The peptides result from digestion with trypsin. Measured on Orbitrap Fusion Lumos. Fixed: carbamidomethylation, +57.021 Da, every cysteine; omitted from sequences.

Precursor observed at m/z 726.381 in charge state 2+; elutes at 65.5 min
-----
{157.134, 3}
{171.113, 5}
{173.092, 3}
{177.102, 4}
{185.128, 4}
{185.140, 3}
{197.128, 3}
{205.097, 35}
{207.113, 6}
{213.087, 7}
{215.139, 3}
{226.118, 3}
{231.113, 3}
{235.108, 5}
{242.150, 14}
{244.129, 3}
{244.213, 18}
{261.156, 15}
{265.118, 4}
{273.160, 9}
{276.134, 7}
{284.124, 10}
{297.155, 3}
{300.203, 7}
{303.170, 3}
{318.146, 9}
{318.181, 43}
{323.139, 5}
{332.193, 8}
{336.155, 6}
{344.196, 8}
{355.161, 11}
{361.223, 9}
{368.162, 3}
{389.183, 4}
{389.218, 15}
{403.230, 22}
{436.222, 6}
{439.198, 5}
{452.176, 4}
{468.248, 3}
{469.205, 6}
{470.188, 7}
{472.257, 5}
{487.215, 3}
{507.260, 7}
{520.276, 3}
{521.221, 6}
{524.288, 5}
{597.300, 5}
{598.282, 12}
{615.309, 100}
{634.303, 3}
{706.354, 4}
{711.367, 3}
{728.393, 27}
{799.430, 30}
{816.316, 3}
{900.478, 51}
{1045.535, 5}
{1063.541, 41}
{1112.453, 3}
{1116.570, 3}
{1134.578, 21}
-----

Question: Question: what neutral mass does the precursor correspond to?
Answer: First m/z − 1.00728, then × 2: 1450.747 Da.

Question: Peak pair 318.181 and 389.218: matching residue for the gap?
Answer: Delta = 71.037; match: alanine (A) (residue mass 71.037).

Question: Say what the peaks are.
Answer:
  261.156 y2
  332.193 y3
  403.230 y4
  615.309 y6
  728.393 y7
  799.430 y8
  900.478 y9
  1063.541 y10
  1134.578 y11
  205.097 b2
  318.181 b3
  389.218 b4
  244.129 y2-NH3
  597.300 y6-H2O
  598.282 y6-NH3
  711.367 y7-NH3
  1045.535 y10-H2O
  1116.570 y11-H2O
  706.354 b7-H2O
  177.102 a2
  361.223 a4
  157.134 LA-CO internal
  171.113 GL internal
  173.092 TA internal
  185.128 LA internal
  207.113 AY-CO internal
  213.087 PD internal
  235.108 AY internal
  242.150 GLA internal
  265.118 YT internal
  284.124 PDA internal
  318.146 AYT-H2O internal
  336.155 AYT internal
  355.161 PDAA internal
  469.205 PDAAN internal

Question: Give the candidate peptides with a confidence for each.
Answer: {"FGLAYTALPDAANK": "99%"}

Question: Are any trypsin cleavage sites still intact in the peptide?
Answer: Zero missed sites.

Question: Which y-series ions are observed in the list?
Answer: y2, y3, y4, y6, y7, y8, y9, y10 and y11.

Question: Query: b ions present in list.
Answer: b2, b3 and b4.